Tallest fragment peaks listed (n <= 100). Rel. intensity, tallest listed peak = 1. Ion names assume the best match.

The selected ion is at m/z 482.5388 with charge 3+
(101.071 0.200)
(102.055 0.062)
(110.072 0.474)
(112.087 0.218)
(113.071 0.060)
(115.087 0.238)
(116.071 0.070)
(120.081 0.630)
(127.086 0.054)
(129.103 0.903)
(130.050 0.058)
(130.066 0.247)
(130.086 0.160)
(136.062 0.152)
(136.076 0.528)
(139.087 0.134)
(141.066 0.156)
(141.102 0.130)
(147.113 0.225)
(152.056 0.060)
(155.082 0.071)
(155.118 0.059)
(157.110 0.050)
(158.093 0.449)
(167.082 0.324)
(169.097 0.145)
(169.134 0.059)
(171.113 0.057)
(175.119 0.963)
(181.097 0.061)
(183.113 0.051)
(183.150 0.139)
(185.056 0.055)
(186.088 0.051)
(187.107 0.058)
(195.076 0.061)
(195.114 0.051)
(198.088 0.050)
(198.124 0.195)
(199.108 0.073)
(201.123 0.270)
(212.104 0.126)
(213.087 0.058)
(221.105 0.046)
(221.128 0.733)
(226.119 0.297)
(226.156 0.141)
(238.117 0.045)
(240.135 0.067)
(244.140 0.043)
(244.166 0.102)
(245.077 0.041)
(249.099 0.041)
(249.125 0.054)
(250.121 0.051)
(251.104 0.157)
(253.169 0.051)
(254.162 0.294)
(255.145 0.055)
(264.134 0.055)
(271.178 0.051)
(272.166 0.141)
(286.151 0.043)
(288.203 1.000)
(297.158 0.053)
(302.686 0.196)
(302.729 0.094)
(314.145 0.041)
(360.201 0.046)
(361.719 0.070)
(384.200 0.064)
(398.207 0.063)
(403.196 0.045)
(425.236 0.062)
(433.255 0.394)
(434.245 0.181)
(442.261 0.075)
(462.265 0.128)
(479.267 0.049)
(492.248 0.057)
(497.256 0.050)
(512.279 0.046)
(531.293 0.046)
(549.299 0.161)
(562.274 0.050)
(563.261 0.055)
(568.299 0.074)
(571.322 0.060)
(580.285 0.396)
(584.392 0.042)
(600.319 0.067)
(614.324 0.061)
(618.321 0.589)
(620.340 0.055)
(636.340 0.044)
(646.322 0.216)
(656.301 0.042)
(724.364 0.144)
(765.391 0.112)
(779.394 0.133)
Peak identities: 175.119 (y1), 360.201 (y3), 497.256 (y4), 568.299 (y5), 779.394 (y7), 186.088 (b2), 314.145 (b3), 157.110 (y1-H2O), 158.093 (a2), 286.151 (a3), 101.071 (immonium Q), 110.072 (immonium H), 112.087 (immonium R-NH3)
Match: NAQWS(+79.97)PNAHNAR, probability 0.90
Mods: phosphorylation on S5
Formula: C57H85N22O21P
Monoisotopic mass: 1444.5997 Da
Precursor mass error: -3.6 ppm
Bonds covered: 7 of 11
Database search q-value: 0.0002
Protein: cyclin-dependent kinase (stk-47, V5IMK9)
Organism: Neurospora crassa
Residues the ladder does not order: N1-A2, W4-S5, P6-N7, N10-A11

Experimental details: Source organism: Neurospora crassa. Conditions of this sample: strain: FGSC 2489; genotype: wild type; medium: Vogel's salts, pre-grown on 2% sucrose; treatment: D-galacturonic acid + L-rhamnose; dose: 1 mM each; time: 2 minute; extract: IMAC phosphopeptide enrichment. The enzyme used for digestion was trypsin. MS used: Q Exactive.